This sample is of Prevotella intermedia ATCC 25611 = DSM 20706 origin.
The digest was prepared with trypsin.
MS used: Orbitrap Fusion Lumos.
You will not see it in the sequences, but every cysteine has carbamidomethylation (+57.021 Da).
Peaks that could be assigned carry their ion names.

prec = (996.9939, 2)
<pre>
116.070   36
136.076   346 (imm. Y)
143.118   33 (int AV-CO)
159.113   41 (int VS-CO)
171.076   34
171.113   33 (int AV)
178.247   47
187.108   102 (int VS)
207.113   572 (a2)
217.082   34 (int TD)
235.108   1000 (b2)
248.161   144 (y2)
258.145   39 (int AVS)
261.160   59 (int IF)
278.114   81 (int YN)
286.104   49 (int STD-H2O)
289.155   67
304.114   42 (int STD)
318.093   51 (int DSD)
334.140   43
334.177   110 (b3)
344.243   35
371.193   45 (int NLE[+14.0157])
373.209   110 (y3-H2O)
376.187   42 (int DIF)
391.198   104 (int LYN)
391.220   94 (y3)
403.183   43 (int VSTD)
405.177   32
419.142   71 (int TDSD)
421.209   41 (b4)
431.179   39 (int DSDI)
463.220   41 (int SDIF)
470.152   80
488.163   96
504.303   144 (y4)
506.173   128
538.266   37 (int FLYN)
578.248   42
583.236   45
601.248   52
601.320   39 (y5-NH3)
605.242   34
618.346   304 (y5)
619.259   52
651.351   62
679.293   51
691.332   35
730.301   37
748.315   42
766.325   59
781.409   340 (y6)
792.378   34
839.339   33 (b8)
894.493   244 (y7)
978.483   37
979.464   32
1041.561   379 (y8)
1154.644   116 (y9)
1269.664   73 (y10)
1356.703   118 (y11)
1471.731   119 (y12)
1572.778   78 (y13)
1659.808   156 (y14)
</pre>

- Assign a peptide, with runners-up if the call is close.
  YAVSTDSDIFLYNLE[+14.0157]TK
Match probability: 0.90

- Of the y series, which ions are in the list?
  y2, y3, y4, y5, y6, y7, y8, y9, y10, y11, y12, y13 and y14.